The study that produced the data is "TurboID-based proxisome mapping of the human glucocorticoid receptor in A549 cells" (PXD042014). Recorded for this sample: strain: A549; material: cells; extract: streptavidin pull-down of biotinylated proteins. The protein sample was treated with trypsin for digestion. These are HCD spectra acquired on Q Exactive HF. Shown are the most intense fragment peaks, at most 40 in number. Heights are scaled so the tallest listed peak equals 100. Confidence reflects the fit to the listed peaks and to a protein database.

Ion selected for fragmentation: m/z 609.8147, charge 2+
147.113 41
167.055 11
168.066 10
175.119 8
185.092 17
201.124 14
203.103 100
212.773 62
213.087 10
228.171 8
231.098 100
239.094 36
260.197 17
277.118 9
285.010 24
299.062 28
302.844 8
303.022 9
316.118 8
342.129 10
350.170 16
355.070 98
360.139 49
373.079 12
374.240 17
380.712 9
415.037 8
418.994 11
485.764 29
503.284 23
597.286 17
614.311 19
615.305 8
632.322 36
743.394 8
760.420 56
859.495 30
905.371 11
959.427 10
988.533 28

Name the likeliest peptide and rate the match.
TEEVKEENLK
Match confidence: 0.99

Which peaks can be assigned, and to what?
147.113: y(1)+; 203.103: a(2)+; 213.087: b(2)-H2O+; 228.171: int VK; 231.098: b(2)+; 260.197: y(2)+; 342.129: b(3)-H2O+; 360.139: b(3)+; 374.240: y(3)+; 380.712: y(6)++; 485.764: y(8)-H2O++; 503.284: y(4)+; 614.311: y(5)-H2O+; 615.305: y(5)-NH3+; 632.322: y(5)+; 743.394: y(6)-NH3+; 760.420: y(6)+; 859.495: y(7)+; 959.427: b(8)+; 988.533: y(8)+

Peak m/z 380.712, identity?
The peak at m/z 380.712 comes from y(6)++, that is, the last 6 residues (KEENLK), charge 2+.

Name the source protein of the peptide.
WD repeat and HMG-box DNA-binding protein 1 (WDHD1, O75717), residues 989 to 998.

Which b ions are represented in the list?
b2, b3 and b8.

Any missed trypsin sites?
No cut occurred after K5, so the count is 1.